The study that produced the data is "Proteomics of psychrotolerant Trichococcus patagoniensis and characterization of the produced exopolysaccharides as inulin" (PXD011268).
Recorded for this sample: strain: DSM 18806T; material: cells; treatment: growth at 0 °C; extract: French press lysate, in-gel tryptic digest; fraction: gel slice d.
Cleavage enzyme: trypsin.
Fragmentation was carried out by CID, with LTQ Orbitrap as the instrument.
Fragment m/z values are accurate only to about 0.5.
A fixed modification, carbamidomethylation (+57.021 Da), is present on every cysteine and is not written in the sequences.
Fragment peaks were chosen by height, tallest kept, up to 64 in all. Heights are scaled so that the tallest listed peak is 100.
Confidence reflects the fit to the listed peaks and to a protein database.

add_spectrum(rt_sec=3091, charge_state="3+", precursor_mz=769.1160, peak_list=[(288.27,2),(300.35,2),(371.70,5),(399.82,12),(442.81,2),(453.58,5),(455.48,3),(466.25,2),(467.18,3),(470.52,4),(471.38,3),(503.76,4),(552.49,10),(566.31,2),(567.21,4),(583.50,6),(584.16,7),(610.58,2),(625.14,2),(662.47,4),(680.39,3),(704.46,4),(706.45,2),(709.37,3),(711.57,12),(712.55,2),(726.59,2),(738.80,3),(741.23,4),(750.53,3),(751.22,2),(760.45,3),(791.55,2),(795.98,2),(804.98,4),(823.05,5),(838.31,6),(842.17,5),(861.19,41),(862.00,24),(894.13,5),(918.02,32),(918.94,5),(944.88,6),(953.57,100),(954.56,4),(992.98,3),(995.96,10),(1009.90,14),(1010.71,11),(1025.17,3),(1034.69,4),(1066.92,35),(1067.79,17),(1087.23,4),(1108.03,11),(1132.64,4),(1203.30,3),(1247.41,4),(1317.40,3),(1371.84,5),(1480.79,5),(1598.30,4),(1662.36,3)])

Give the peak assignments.
- y6+, 704.46
- y8++, 467.18
- y10++, 552.49
- y13+, 1480.79
- y14++, 804.98
- y15++, 861.19
- y16++, 918.02
- y17++, 953.57
- y18++, 1009.90
- y19++, 1066.92
- y19+++, 711.57
- b4+, 399.82
- b6+, 584.16
- b18++, 995.96
- b6-H2O+, 566.31
- b6-NH3+, 567.21

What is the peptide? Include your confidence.
TANIALIQYVDGIKTYIIAPK
Conf.: 0.99

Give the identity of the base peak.
The peak at m/z 953.57 is y17++: the last 17 residues (ALIQYVDGIKTYIIAPK), charge 2+.